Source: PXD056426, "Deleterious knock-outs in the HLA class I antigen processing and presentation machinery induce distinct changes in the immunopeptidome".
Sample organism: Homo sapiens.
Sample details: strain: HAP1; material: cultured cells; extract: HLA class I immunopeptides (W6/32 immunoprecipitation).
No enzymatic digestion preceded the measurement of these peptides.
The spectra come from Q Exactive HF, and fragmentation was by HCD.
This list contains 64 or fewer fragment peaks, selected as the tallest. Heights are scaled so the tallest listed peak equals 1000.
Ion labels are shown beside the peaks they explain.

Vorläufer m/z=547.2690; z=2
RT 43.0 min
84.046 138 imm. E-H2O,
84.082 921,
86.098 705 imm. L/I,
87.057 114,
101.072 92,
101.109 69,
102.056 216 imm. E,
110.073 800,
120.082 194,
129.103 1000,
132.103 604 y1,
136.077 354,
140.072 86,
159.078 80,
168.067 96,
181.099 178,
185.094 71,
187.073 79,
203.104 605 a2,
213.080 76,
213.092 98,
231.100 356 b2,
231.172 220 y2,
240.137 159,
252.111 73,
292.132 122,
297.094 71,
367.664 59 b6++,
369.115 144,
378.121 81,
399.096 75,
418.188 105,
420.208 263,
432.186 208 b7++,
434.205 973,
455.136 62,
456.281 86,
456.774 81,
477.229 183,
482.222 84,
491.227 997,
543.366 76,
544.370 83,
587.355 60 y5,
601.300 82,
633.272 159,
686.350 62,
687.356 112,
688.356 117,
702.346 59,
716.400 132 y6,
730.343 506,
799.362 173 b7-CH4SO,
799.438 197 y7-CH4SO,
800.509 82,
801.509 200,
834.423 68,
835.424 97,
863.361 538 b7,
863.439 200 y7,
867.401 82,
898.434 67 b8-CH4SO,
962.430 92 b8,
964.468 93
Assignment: TEM(+15.99)ERAEVL, probability 99%
Modified residues: oxidation on M3
Precursor mass error: +10.3 ppm
Cleavages seen: 6 of 8
From protein: Eukaryotic translation initiation factor 2-alpha kinase 1 (EIF2AK1, Q9BQI3)
Neutral mass: 1092.523 Da
Order not fixed by the main ion series: T1-E2, R5-A6